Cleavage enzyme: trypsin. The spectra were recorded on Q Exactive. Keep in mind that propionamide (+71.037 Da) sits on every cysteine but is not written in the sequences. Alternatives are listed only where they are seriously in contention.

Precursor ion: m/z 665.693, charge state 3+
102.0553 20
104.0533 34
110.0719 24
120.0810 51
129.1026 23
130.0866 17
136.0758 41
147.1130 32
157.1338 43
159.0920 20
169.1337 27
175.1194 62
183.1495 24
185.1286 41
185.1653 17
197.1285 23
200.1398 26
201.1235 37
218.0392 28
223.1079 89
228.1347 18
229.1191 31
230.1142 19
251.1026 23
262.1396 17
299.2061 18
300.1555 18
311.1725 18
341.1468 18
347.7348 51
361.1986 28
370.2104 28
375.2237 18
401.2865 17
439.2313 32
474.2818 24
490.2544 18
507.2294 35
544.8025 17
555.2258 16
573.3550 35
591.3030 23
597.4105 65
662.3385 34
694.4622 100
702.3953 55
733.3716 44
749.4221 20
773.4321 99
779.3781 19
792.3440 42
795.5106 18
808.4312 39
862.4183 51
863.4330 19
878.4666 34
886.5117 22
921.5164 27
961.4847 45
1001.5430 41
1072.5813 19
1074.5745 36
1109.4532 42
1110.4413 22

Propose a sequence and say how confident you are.
ALGQPVNQILVEAATDIDK - highly likely

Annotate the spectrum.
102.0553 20 imm E
104.0533 34 none
110.0719 24 none
120.0810 51 none
129.1026 23 y1-18
130.0866 17 y1-17
136.0758 41 none
147.1130 32 y1
157.1338 43 a2
159.0920 20 none
169.1337 27 none
175.1194 62 none
183.1495 24 none
185.1286 41 b2
185.1653 17 none
197.1285 23 none
200.1398 26 none
201.1235 37 none
218.0392 28 none
223.1079 89 none
228.1347 18 none
229.1191 31 none
230.1142 19 none
251.1026 23 none
262.1396 17 y2
299.2061 18 none
300.1555 18 VEA internal
311.1725 18 PVN internal
341.1468 18 none
347.7348 51 none
361.1986 28 none
370.2104 28 b4
375.2237 18 y3
401.2865 17 none
439.2313 32 QPVN internal
474.2818 24 none
490.2544 18 y4
507.2294 35 none
544.8025 17 none
555.2258 16 none
573.3550 35 none
591.3030 23 y5
597.4105 65 none
662.3385 34 y6
694.4622 100 none
702.3953 55 none
733.3716 44 y7
749.4221 20 none
773.4321 99 none
779.3781 19 none
792.3440 42 none
795.5106 18 none
808.4312 39 b8
862.4183 51 y8
863.4330 19 none
878.4666 34 none
886.5117 22 none
921.5164 27 b9
961.4847 45 y9
1001.5430 41 none
1072.5813 19 none
1074.5745 36 y10
1109.4532 42 none
1110.4413 22 none

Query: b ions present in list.
b2, b4, b8 and b9.